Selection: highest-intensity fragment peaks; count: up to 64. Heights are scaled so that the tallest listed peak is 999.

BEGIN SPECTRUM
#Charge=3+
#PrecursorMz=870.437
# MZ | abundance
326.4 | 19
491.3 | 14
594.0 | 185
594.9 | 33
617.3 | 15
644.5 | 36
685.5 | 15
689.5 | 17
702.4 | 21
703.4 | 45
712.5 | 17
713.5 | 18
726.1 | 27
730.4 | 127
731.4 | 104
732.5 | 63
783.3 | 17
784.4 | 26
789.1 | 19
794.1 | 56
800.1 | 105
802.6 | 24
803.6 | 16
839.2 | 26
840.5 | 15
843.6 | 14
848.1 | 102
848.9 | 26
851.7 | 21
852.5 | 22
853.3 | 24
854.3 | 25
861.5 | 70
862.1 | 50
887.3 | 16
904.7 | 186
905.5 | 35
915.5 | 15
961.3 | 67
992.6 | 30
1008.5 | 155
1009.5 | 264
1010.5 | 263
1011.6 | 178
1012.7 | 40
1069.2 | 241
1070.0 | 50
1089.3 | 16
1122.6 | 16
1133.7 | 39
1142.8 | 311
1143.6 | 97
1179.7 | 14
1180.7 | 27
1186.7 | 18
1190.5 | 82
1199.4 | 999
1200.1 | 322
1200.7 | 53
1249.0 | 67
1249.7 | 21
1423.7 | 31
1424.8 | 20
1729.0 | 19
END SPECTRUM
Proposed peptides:
#1 IVLFDTLIEDYTPPDEGDKTEAK [99%]
Share of listed intensity explained: 57% | Bond coverage: 11 of 22 | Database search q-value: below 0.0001 | Residues whose order the peaks leave open: D5-T6, E9-D10, D15-K23
Peak identities:
y11^2+	594.0
y12^2+	644.5
b12-H2O^2+	703.4
y13^2+	726.1
y7-H2O	730.4
b7-H2O	784.4
y21^3+	800.1
b7	802.6
y15^2+	848.1
y16^2+	904.7
y17^2+	961.3
y9	992.6
b18-H2O^2+	1008.5
y19^2+	1069.2
y20-H2O^2+	1133.7
y20^2+	1142.8
y21-NH3^2+ or y21-H2O^2+	1190.5
y21^2+	1199.4
y22^2+	1249.0
b12	1423.7
b12 iso1	1424.8

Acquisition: organism=Magallana gigas. Experimental condition: material: gill mitochondria; extract: phosphoprotein-enriched mitochondrial proteins. The protein sample was treated with trypsin for digestion. MS2 resolution: low (0.5 m/z tolerance).